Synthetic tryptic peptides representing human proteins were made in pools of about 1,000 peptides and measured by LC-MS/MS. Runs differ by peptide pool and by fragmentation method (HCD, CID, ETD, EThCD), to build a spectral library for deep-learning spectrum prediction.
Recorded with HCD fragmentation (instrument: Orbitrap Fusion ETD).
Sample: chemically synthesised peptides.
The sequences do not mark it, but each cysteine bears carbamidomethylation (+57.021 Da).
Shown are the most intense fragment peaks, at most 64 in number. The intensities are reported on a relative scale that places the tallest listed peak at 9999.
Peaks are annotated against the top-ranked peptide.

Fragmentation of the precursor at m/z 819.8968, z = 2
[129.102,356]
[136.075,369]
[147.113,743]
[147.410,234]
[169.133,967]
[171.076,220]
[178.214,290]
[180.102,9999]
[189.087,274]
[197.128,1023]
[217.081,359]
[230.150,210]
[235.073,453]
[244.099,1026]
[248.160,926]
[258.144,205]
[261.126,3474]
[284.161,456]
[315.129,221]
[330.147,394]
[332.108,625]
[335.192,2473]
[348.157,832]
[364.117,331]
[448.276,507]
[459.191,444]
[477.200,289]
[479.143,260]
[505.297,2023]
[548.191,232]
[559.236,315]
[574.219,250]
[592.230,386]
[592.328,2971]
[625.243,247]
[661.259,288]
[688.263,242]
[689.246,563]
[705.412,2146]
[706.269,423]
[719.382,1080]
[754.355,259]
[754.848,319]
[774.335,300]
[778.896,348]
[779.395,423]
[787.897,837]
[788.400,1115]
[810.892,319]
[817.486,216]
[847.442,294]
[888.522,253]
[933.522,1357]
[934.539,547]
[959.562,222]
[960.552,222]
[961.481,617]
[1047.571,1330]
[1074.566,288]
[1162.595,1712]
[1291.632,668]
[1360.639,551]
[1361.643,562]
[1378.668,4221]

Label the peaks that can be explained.
m/z 129.102: y1-H2O+
m/z 147.113: y1+
m/z 171.076: int(ST-H2O)
m/z 189.087: int(ST)
m/z 197.128: b2-CH4SO+
m/z 217.081: int(SE)
m/z 230.150: y2-H2O+
m/z 235.073: int(M(ox)S)
m/z 248.160: y2+
m/z 258.144: int(LSG)
m/z 261.126: b2+
m/z 284.161: b3-CH4SO+
m/z 330.147: b3-H2O+
m/z 332.108: int(SED)
m/z 335.192: y3+
m/z 348.157: b3+
m/z 364.117: int(M(ox)SE)
m/z 448.276: y4+
m/z 459.191: b4-H2O+
m/z 477.200: b4+
m/z 479.143: int(M(ox)SED)
m/z 505.297: y5+
m/z 574.219: b5-H2O+
m/z 592.230: b5+
m/z 592.328: y6+
m/z 688.263: b6-H2O+
m/z 689.246: b6-NH3+
m/z 705.412: y7+
m/z 706.269: b6+
m/z 754.355: y14-H2O++
m/z 754.848: y14-NH3++
m/z 787.897: precursor-CH4SO++
m/z 788.400: precursor-CH4SO++ iso1
m/z 810.892: precursor-H2O++
m/z 933.522: y9+
m/z 934.539: y9+ iso1
m/z 1047.571: y10+
m/z 1162.595: y11+
m/z 1291.632: y12+
m/z 1361.643: y13-NH3+
m/z 1378.668: y13+

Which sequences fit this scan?
LM(ox)SEDNIDLSGLSTK, probability 0.99

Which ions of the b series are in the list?
b2, b3, b4, b5 and b6.

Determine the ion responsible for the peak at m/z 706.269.
For m/z 706.269, the assignment is b6+: the first 6 residues (LMSEDN), charge 1+.

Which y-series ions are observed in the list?
y1, y2, y3, y4, y5, y6, y7, y9, y10, y11, y12 and y13.